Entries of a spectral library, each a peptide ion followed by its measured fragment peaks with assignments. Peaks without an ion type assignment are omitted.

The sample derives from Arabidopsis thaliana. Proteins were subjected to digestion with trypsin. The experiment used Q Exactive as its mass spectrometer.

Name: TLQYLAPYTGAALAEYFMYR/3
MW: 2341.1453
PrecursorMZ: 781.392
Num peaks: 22
405.212 6 LQY internal
452.199 4 y3-NH3
469.218 9 y3
506.266 6 b4
561.272 8 PYTGAA internal
601.342 4 b5-H2O
616.296 16 y4
619.349 5 b5
673.346 8 b6-NH3
690.386 14 b6
779.358 39 y5
908.399 48 y6
950.490 5 b8
979.436 100 y7
1092.531 49 y8
1108.557 10 b10
1146.541 6 y9-NH3
1163.554 35 y9
1250.644 9 b12
1291.622 22 y11
1392.663 27 y12
1652.789 12 y14
Estimated confidence: firm, 99%